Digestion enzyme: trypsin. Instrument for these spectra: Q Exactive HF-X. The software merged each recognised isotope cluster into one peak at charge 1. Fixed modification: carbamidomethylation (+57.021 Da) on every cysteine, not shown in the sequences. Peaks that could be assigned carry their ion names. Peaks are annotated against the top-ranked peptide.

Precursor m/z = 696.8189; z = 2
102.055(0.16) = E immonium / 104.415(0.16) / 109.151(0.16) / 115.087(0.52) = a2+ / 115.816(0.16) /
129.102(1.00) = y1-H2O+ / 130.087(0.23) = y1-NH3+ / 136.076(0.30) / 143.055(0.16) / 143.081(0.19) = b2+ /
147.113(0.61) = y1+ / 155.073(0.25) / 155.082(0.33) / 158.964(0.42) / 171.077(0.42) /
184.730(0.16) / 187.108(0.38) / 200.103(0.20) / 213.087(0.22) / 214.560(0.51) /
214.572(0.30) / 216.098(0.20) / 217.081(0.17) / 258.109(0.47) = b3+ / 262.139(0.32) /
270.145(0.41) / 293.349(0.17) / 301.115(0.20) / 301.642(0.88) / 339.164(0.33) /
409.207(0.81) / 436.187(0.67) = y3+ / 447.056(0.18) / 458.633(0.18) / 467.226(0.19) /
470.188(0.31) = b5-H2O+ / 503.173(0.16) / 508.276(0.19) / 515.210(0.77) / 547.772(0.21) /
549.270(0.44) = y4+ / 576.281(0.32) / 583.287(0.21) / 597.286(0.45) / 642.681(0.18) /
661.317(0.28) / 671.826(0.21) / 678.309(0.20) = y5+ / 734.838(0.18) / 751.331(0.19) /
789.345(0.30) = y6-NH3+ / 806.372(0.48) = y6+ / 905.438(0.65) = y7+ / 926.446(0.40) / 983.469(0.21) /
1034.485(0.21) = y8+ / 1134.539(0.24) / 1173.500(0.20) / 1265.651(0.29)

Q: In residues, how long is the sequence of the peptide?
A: Its length is 12 residues.

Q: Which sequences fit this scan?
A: AADTEVQEICEK [high, 99%]

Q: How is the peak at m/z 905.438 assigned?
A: The m/z 905.438 peak is y7+, meaning the last 7 residues (VQEICEK), charge 1+.

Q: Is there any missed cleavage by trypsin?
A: Count: 0.

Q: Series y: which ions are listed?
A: y1, y3, y4, y5, y6, y7 and y8.